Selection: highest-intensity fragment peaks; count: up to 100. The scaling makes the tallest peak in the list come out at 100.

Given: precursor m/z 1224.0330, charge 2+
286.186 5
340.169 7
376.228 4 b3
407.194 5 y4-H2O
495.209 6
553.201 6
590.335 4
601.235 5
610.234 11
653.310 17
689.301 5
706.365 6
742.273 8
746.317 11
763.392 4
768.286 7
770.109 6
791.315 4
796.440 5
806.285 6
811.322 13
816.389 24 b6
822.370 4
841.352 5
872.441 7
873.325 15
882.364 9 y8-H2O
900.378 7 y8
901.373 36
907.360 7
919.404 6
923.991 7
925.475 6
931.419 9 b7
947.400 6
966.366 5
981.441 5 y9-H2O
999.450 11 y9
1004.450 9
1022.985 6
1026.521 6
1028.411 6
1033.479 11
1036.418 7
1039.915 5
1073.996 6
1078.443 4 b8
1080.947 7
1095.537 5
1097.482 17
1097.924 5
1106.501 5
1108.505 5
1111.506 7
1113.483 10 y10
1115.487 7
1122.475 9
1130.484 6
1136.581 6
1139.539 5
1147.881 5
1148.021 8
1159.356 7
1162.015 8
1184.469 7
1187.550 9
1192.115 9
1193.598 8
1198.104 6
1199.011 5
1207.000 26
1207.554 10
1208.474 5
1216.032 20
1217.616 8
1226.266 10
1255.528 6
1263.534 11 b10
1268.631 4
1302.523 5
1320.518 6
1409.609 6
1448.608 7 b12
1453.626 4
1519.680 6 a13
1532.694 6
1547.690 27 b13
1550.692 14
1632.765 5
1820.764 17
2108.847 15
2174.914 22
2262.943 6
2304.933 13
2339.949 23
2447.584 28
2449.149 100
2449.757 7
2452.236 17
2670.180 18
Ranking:
1. VYINYYDM(+15.99)NAANVGW(+3.99)NNSTFA 35%
Observed mass: 2446.051 Da

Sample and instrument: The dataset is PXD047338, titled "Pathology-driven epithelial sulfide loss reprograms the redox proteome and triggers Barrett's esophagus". Sample origin: Homo sapiens. Cleaved with trypsin. Measured on timsTOF Pro 2.